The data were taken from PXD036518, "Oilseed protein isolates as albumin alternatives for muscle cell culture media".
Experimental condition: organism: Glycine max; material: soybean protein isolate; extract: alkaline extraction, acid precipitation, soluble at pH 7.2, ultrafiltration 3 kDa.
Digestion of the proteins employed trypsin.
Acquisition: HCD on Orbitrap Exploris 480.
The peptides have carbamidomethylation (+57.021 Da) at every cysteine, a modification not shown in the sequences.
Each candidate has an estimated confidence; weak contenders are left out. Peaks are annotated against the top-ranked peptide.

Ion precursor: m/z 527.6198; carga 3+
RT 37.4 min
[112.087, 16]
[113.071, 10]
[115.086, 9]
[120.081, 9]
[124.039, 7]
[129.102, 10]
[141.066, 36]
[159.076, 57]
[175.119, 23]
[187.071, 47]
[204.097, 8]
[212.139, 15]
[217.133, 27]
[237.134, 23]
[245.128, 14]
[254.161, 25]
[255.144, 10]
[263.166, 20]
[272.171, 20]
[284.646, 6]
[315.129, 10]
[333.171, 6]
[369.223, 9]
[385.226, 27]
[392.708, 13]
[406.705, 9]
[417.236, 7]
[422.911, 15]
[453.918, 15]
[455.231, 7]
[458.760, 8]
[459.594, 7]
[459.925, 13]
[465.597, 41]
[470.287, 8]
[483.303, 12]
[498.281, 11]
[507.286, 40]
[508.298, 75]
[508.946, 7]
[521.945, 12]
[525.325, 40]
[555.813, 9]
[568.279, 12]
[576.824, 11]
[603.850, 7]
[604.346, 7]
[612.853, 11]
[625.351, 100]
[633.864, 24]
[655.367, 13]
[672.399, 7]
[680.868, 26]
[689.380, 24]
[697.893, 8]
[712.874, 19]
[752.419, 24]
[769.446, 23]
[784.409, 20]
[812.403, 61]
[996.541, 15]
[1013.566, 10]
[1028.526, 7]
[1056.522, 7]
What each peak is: y1+ +R 175.119 | y2+ +P 272.171 | y4+ +PR 525.325 | y4++ 263.166 | y5+ +F 672.399 | y6+ +P 769.446 | y6++ 385.226 | y7++ +F 458.760 | y8+ +P 1013.566 | y8++ 507.286 | y10++ +PR 633.864 | y10+++ 422.911 | y11++ +Q 697.893 | y11+++ 465.597 | b2+ +GE 187.071 | b3+ +Q 315.129 | b5+ +PR 568.279 | b5++ 284.646 | b6++ +P 333.171 | b7+ +F 812.403 | b7++ 406.705 | b8++ +P 455.231 | b9+ +F 1056.522 | y2-H2O+ 254.161 | y2-NH3+ 255.144 | y4-NH3+ 508.298 | y5-NH3+ 655.367 | y6-NH3+ 752.419 | y8-NH3+ 996.541 | y9-NH3++ 576.824 | y10-NH3++ 625.351 | y11-NH3++ 689.380 | a2+ 159.076 | a7+ 784.409 | a9+ 1028.526 | precursor-NH3+++ 521.945 | internal-PF-CO 217.133 | internal-PF 245.128 | internal-PRPF 498.281 | imm R-NH3 112.087 | imm F 120.081
Rank 1: GEQPRPFPFPRPR [99%]
Elemental formula: C73H109N23O17; Backbone bonds with an ion: 9 of 12; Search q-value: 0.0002; Neutral mass: 1579.838 Da; Termini: one end was not made by the enzyme; Order taken from the database: G1-E2, P4-R5, P10-R11